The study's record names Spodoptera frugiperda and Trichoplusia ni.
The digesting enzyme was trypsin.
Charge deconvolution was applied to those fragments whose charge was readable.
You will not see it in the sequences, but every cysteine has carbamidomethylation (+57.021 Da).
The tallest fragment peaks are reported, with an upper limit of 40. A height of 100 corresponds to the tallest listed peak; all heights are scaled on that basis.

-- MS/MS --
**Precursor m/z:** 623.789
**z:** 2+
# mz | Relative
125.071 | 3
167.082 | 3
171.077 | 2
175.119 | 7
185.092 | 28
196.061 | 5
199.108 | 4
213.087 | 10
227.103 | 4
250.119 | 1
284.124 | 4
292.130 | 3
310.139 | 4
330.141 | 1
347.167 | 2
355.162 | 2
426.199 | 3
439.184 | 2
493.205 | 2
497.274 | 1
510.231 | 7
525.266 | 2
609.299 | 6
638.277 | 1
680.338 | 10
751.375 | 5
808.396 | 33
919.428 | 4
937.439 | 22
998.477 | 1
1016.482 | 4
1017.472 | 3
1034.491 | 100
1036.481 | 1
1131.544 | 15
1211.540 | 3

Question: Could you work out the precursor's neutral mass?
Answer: Mass (neutral) 1245.563 Da, computed as (m/z − 1.00728) × 2.

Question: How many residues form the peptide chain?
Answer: Its length is 12 residues.

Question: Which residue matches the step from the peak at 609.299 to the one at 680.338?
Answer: Gap: 71.039 | Match: alanine (A) | Residue mass: 71.037

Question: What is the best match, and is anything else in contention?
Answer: DPPEGAAVYGDR
Estimated confidence: 99%

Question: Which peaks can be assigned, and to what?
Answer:
| m/z | ion |
|---|---|
| 175.119 | y1 +R |
| 347.167 | y3 +GD |
| 510.231 | y4 +Y |
| 609.299 | y5 +V |
| 680.338 | y6 +A |
| 751.375 | y7 +A |
| 808.396 | y8 +G |
| 937.439 | y9 +E |
| 1034.491 | y10 +P |
| 1131.544 | y11 +P |
| 213.087 | b2 +DP |
| 310.139 | b3 +P |
| 439.184 | b4 +E |
| 638.277 | b7 +GAA |
| 330.141 | y3-NH3 |
| 493.205 | y4-NH3 |
| 919.428 | y9-H2O |
| 1016.482 | y10-H2O |
| 1017.472 | y10-NH3 |
| 292.130 | b3-H2O |
| 185.092 | a2 |
| 199.108 | int. PE-CO |
| 227.103 | int. PE |
| 284.124 | int. PEG |
| 355.162 | int. PEGA |
| 426.199 | int. PEGAA |
| 525.266 | int. PEGAAV |

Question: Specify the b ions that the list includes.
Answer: b2, b3, b4 and b7.

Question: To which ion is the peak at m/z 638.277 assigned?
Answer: The peak at m/z 638.277 is assigned to b7, which represents the first 7 residues (DPPEGAA), charge 1+.